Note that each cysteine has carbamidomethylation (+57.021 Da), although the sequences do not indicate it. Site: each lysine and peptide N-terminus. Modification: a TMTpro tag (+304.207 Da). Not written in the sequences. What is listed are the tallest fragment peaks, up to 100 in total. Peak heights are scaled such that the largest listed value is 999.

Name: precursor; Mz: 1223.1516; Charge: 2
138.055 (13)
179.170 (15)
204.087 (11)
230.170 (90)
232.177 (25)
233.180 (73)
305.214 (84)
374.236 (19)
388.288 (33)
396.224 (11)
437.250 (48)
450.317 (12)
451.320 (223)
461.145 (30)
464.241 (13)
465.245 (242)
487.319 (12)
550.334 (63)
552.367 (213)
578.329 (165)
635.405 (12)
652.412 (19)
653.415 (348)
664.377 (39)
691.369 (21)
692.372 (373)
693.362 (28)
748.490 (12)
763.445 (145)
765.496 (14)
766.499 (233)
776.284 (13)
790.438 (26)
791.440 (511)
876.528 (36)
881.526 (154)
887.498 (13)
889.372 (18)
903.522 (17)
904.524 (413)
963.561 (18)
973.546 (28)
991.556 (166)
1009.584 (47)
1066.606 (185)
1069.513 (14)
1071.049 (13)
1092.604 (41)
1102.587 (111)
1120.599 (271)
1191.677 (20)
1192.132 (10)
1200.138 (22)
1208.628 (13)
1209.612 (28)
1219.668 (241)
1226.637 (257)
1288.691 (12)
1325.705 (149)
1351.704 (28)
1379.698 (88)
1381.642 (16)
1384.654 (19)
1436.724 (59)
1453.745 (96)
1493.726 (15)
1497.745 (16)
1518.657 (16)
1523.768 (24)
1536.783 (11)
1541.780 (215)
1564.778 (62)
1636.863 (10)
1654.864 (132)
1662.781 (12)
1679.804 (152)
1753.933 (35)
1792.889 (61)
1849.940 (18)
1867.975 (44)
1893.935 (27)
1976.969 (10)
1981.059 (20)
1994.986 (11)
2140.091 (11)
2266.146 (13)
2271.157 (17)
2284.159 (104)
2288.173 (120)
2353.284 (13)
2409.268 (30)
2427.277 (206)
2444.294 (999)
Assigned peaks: tag ion at 305.21, a1 at 437.25, y1 at 451.32, internal CGQD at 461.15, b1 at 465.25, a2 at 550.33, y2 at 552.37, b2 at 578.33, y3-H2O at 635.41, y3 at 653.42, a3 at 664.38, b3 at 692.37, y4-H2O at 748.49, a4 at 763.45, y4 at 766.50, b4 at 791.44, a5 at 876.53, y5 at 881.53, b5-NH3 at 887.50, b5 at 904.52, a6 at 963.56, b6-H2O at 973.55, b6 at 991.56, y6 at 1009.58, y7 at 1066.61, a7 at 1092.60, b7-H2O at 1102.59, b7 at 1120.60, a8 at 1191.68, y8-H2O at 1208.63, y8-NH3 at 1209.61, b8 at 1219.67, y8 at 1226.64, y9 at 1325.71, a9 at 1351.70, b9 at 1379.70, b10 at 1436.72, y11-H2O at 1523.77, a11 at 1536.78, y11 at 1541.78, b11 at 1564.78, y12-H2O at 1636.86, y12 at 1654.86, b12-NH3 at 1662.78, b12 at 1679.80, y13 at 1753.93, b13 at 1792.89, y14 at 1867.98, b14 at 1893.94, b15-H2O at 1976.97, y15 at 1981.06, b15 at 1994.99
Interpretation: CINVLSEVCGQDITTK, 0.99
Modified residues: only the fixed ones | Chemical formula: C91[13C]14H179N23[15N]4O34S2 | Theoretical neutral mass: 2444.2900 Da | Cleavages seen: 15 of 15 | From protein: Protein phosphatase 2 scaffold subunit A alpha (Ppp2r1a, A0ABK0M661) | Precursor neutral mass: 2444.289 Da | Termini: one end was not made by the enzyme

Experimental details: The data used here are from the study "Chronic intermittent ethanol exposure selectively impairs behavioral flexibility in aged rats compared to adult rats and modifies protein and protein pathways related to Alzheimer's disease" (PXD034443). Sample organism: Rattus norvegicus. Experimental condition: material: hippocampus; time: aged (70 weeks old at start); tmt mix: ethanol gavage and water gavage rats; fraction: 4. Proteins were digested with trypsin. Data were collected on Q Exactive HF.